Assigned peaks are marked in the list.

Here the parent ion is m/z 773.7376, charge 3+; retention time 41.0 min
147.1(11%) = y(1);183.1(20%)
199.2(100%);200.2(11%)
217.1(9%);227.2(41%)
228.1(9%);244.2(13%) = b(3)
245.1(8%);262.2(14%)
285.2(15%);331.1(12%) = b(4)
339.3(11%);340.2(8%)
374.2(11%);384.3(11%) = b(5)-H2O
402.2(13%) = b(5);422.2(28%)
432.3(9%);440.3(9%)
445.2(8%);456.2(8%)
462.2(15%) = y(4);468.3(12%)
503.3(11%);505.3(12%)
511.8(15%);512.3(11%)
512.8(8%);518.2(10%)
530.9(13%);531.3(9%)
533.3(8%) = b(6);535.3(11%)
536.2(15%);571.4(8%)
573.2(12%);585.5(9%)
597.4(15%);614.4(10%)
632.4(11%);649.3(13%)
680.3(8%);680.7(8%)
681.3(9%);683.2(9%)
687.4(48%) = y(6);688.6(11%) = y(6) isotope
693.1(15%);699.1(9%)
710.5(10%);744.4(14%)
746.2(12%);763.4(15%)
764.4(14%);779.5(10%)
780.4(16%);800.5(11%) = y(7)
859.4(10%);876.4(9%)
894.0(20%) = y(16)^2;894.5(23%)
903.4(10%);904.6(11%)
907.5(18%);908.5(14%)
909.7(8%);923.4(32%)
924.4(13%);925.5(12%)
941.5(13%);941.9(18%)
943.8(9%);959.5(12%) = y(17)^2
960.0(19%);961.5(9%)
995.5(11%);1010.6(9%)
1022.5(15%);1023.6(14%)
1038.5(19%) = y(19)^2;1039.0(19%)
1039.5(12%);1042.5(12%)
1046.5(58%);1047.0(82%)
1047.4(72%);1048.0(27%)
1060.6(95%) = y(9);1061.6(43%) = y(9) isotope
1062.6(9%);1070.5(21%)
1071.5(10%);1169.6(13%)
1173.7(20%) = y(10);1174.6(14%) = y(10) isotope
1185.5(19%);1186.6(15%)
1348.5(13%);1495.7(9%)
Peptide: SGVSAMGITDNILPYIPKEEGK, fairly confident
Mods: none
Chemical formula: C102H167N25O34S
Calculated mass: 2318.1828 Da
Matched intensity: 22%
Bonds covered: 10 of 21
From protein: aspartate-semialdehyde dehydrogenase (Nmar_1586, A9A604)
Location: 191-212
Precursor neutral mass: 2318.191 Da

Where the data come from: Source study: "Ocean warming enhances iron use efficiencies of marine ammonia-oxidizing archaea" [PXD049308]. The origin of the sample is Nitrosopumilus maritimus SCM1. Proteolysis: trypsin. These spectra were measured on Orbitrap Fusion. Fragment m/z values are accurate only to about 0.5.